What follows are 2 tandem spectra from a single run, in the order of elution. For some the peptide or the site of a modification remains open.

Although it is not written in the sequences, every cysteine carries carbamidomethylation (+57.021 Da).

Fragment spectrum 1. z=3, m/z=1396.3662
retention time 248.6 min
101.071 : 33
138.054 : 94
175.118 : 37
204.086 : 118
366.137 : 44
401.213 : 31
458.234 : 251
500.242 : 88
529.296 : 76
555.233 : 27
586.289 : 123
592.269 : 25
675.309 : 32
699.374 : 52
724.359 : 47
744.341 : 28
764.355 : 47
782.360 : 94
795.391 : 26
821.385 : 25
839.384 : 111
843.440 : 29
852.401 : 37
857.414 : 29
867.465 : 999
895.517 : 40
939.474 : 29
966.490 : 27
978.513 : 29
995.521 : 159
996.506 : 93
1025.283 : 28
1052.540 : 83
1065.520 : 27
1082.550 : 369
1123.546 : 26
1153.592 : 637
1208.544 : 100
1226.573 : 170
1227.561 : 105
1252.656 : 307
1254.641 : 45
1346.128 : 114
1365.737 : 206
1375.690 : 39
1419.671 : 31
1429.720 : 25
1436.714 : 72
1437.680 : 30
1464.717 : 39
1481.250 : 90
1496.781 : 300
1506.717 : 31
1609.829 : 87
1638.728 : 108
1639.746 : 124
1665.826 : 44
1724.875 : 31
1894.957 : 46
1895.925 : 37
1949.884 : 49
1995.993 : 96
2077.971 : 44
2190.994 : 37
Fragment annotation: 101.071 = imm. Q; 175.118 = y1; 401.213 = y3; 458.234 = y4; 586.289 = y5; 699.374 = y6; 782.360 = b7-H2O; 839.384 = b8-H2O; 857.414 = b8; 867.465 = y8; 939.474 = y18-NH3++; 978.513 = y9-NH3; 995.521 = y9; 1065.520 = y10-NH3; 1082.550 = y10; 1153.592 = y11; 1208.544 = b12-H2O; 1226.573 = b12; 1252.656 = y12; 1365.737 = y13; 1375.690 = y26++; 1419.671 = b14-NH3; 1436.714 = b14; 1496.781 = y14; 1506.717 = b15-NH3; 1894.957 = y18; 1895.925 = y37-H2O++; 1949.884 = b19; 1995.993 = y19; 2077.971 = b20
Sequence: YTLSYTAGPQGSPLSDPDVQITGNNIMLVASQPALQGPER with an M+1 precursor
Probability: 0.75
Next best: YTLSYTAGPQGSPLSDPDVQ[Deamidated]ITGNNIMLVASQPALQGPER 0.05; something else 0.20

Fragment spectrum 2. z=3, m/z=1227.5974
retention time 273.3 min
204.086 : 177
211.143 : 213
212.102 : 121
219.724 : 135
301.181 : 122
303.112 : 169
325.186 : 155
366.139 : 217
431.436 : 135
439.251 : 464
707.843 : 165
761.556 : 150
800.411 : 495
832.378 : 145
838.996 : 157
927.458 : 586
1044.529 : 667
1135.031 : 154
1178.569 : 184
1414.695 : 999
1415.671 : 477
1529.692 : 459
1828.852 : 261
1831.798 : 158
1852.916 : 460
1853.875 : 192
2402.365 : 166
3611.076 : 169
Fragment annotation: 211.143 = internal LP; 301.181 = y3; 303.112 = b3; 439.251 = internal PLLD; 707.843 = y14++; 800.411 = y8; 832.378 = b16-NH3++; 1044.529 = y10; 1414.695 = y14; 1529.692 = y15; 1852.916 = y18
Sequence: AACLPPGDHNALYVNSFPLLDPSDAPFPSLDSPGK with an M+1 precursor
Probability: 0.55
Next best: something else 0.45

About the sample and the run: The sample material stems from Homo sapiens. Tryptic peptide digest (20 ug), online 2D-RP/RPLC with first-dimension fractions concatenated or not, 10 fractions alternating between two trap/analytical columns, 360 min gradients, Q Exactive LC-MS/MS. Sample conditions: fraction: 03. Enzymatic digestion was performed using trypsin. MS/MS fragmentation: HCD.